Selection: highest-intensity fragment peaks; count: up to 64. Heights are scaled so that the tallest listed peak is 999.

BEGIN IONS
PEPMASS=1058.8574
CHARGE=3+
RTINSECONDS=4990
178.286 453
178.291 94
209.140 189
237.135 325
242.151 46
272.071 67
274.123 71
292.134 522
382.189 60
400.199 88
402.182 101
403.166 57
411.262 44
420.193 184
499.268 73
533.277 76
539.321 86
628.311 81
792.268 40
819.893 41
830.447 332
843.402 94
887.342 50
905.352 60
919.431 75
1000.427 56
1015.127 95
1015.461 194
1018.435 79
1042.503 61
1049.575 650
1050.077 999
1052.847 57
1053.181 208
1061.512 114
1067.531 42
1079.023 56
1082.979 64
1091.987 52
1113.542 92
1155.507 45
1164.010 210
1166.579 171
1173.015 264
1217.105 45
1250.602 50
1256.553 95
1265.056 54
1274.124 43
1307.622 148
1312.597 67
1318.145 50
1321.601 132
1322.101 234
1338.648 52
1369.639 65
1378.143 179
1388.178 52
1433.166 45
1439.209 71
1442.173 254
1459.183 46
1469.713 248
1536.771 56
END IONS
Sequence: HVYVENTPLPAISDMSIGHAMEFFNNLK
Match confidence: probable
Modified residues: none
Elemental formula: C143H216N36O42S2
Precursor mass error: +6.0 ppm
Explained intensity: 27%
Protein: UvrABC system protein A (uvrA, Q8X5U9)
Location: 420-447
Protein's organism: Escherichia coli
Precursor neutral mass: 3173.550 Da
Residues the ladder does not order: H1-V2, P8-L9, P10-D14, M15-I17, M21-K28
Identified fragments:
| m/z | ion |
|---|---|
| 209.14 | a2 |
| 237.14 | b2 |
| 382.19 | b3-H2O |
| 400.20 | b3 |
| 499.27 | b4 |
| 628.31 | b5 |
| 819.89 | y14²⁺ |
| 843.40 | b7 |
| 1042.50 | y8 |
| 1052.85 | precursor-H2O³⁺ |
| 1053.18 | precursor-NH3³⁺ |
| 1061.51 | y19²⁺ |
| 1113.54 | y9 |
| 1166.58 | y21²⁺ |
| 1217.11 | y22²⁺ |
| 1250.60 | y10 |
| 1274.12 | y23²⁺ |
| 1307.62 | y11 |
| 1338.65 | y24²⁺ |
| 1388.18 | y25²⁺ |
| 1469.71 | y26²⁺ |
| 1536.77 | b14 |

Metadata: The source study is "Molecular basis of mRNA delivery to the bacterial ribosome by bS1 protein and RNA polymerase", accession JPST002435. This one is from Escherichia coli. Conditions of this sample: fraction: peptide SEC fraction 7. Digest: trypsin. The instrument was Orbitrap Fusion Lumos, and the fragmentation method was HCD.